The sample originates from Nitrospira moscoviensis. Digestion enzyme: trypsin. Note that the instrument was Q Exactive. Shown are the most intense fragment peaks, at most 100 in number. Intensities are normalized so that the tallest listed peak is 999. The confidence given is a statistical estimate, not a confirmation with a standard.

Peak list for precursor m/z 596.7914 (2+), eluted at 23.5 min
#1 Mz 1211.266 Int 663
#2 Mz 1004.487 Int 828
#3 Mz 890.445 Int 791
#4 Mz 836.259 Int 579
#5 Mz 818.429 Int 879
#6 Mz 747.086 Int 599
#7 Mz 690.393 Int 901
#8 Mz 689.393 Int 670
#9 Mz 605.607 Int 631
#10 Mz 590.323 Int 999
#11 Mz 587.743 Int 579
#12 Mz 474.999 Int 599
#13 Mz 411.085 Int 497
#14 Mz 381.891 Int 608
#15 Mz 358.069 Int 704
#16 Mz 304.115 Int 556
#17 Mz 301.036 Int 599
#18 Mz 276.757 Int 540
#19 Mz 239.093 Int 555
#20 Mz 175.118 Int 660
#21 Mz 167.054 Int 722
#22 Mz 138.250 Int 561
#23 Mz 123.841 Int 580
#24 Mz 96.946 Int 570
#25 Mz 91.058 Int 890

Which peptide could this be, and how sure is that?
TSDAEVTNISR (confidence 99%)

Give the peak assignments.
175.118 = y1 | 304.115 = b3 | 590.323 = y5 | 689.393 = y6 | 818.429 = y7 | 1004.487 = y9

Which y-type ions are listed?
y1, y5, y6, y7 and y9.

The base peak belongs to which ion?
The signal at m/z 590.323 is annotated y5: the last 5 residues (TNISR), charge 1+.

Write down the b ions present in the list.
b3.

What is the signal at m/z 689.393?
For m/z 689.393, the assignment is y6: the last 6 residues (VTNISR), charge 1+.